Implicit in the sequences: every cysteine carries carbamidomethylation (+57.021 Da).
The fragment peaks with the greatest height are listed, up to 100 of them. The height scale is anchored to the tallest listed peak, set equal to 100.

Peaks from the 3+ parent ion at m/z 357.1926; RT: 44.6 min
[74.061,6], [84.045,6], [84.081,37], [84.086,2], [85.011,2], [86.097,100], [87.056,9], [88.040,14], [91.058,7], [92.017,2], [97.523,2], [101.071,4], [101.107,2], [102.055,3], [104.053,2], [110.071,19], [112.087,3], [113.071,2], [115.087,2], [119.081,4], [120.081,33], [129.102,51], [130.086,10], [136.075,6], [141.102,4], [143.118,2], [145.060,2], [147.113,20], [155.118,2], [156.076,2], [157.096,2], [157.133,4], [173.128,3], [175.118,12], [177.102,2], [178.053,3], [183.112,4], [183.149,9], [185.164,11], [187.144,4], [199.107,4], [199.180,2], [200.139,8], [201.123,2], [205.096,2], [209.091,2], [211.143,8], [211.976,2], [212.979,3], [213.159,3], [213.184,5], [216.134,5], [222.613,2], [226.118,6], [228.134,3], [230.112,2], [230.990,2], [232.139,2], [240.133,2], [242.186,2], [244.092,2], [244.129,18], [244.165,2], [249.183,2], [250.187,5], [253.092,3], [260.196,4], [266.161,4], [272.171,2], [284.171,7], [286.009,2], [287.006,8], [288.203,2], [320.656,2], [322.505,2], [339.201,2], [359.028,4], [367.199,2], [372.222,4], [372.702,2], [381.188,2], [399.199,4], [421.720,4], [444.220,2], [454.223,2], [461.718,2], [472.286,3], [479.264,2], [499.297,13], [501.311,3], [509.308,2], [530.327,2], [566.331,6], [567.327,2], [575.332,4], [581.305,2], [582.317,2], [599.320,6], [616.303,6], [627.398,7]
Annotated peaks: 147.113 is y1 +K; 74.061 is y1++; 284.171 is y2 +H; 399.199 is y3 +D; 599.320 is y5 +SI; 421.720 is y7++ +DK; 228.134 is b2 +NL; 129.102 is y1-H2O; 130.086 is y1-NH3; 266.161 is y2-H2O; 381.188 is y3-H2O; 581.305 is y5-H2O; 454.223 is b4-NH3; 87.056 is a1; 200.139 is a2; 84.081 is imm K-NH3; 86.097 is imm L/I; 88.040 is imm D; 101.107 is imm K; 110.071 is imm H
Candidates, best first:
1) NLDKSIDHK (confidence 0.99)
Modifications: none; Elemental formula: C45H76N14O16; Intensity explained: 49%; Backbone bonds with an ion: 5 of 8; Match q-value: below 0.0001; Order taken from the database: N1-L2, D3-K4, S5-I6

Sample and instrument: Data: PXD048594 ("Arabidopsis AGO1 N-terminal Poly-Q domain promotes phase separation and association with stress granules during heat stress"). The sample material stems from Arabidopsis thaliana. Cleaved with trypsin. Instrument: Q Exactive Plus.